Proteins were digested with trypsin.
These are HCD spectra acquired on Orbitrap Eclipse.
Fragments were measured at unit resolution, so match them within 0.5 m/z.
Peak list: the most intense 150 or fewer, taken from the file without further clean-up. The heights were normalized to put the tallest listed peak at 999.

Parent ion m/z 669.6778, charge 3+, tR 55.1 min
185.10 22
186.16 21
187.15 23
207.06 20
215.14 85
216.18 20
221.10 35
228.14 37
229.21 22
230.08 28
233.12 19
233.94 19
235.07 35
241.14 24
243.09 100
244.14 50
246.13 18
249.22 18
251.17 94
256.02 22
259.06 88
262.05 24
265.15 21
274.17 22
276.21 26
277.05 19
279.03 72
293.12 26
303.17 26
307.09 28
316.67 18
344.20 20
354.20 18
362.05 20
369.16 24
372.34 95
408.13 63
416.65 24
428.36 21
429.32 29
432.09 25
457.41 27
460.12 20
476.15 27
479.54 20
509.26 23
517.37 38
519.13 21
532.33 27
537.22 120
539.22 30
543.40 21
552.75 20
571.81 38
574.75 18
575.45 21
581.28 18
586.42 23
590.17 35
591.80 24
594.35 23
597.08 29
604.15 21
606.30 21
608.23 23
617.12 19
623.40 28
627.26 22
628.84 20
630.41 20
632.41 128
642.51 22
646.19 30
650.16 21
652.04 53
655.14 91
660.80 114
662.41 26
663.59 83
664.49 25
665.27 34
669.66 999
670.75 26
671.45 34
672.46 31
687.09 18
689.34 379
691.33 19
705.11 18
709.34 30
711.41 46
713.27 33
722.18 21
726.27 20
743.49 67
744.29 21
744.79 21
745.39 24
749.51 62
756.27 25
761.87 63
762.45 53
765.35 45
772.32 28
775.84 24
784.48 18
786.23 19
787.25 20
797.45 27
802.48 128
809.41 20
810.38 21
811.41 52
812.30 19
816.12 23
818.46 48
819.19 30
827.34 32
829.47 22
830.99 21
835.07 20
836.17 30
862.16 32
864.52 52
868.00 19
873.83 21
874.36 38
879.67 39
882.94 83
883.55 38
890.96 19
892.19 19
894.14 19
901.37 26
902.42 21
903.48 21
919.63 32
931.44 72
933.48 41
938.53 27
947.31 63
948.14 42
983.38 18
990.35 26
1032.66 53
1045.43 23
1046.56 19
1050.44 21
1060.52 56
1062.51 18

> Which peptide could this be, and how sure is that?
LEELTLEETSISTEERK 0.99

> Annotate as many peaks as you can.
662.41 = y5+; 749.51 = y6+; 655.14 = y11++; 711.41 = y12++; 761.87 = y13++; 818.46 = y14++; 882.94 = y15++; 632.41 = y16+++; 243.09 = b2+; 372.34 = b3+; 586.42 = b5+; 215.14 = a2+

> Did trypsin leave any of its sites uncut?
After R16; 1 in total.

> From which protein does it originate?
N-alpha-acetyltransferase 25, NatB auxiliary subunit (Naa25, Q8BWZ3), residues 920 to 936.

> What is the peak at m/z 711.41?
m/z: 711.41 | Ion: y12++ | Description: the last 12 residues (LEETSISTEERK), charge 2+

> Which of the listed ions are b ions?
b2, b3 and b5.